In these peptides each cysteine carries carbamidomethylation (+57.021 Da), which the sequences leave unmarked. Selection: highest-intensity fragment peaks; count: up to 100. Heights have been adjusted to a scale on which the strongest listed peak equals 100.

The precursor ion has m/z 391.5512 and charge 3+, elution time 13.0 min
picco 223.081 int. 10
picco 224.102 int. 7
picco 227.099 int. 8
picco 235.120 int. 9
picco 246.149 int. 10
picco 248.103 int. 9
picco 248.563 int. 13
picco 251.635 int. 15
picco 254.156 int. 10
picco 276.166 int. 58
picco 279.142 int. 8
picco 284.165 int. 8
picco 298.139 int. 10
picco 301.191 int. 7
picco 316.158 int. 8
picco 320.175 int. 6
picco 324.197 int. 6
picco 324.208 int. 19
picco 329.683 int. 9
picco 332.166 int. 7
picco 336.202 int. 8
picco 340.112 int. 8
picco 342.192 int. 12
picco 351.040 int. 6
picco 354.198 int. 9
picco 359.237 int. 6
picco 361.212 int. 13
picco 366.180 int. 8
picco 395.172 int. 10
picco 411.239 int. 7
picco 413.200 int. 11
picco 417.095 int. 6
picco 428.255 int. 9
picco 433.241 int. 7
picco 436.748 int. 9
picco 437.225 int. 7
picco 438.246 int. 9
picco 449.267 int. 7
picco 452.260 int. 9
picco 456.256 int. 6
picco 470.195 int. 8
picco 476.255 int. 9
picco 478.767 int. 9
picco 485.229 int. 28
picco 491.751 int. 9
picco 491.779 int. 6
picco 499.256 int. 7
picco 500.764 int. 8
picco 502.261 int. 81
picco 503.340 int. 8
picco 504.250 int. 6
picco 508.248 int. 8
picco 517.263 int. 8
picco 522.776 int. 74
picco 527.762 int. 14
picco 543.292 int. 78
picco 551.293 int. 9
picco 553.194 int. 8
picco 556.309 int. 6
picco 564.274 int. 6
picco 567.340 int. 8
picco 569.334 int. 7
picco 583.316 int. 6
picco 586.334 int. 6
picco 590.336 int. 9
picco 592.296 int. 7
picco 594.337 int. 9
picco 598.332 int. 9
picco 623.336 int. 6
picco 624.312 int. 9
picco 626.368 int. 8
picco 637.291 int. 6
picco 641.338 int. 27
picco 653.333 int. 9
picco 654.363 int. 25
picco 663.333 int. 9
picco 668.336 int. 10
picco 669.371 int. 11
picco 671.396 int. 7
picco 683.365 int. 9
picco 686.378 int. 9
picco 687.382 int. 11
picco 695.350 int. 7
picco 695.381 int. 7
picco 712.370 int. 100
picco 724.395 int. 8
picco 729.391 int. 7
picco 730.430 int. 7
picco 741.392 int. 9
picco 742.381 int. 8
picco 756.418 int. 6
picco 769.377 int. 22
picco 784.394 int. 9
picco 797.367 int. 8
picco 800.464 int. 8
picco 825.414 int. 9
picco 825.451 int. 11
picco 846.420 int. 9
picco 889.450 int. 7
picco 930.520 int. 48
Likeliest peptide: KDSLARPETR [near certain]
Mods: none | Bonds covered: 5 of 9 | Taxon: Caulobacter vibrioides
Assigned peaks: {"227.099": "b_2-NH3", "251.635": "y_4++", "276.166": "y_2", "329.683": "y_5++", "336.202": "b_6++", "456.256": "y_8-H2O++", "485.229": "y_4-NH3", "502.261": "y_4", "522.776": "y_9++", "641.338": "y_5-NH3", "654.363": "b_6-NH3", "671.396": "b_6", "712.370": "y_6-NH3", "729.391": "y_6", "825.451": "y_7-NH3"}

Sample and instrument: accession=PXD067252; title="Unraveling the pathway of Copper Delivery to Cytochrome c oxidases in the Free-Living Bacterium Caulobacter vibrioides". Origin (species): Caulobacter vibrioides NA1000. The study examines how Caulobacter vibrioides delivers copper to its aa3-type and cbb3-type cytochrome c oxidases, including the roles of the FixI ATPase, the PccA chaperone, CtaG and the outer membrane receptor TccA. Label-free proteomics compared whole-cell proteomes of wild type and Cu-trafficking or oxidase mutants, and of cells grown aerobically or microaerobically in PYE medium. Sample details: strain: NA1000; material: whole cells. Digest: trypsin. For these measurements the instrument was timsTOF Pro.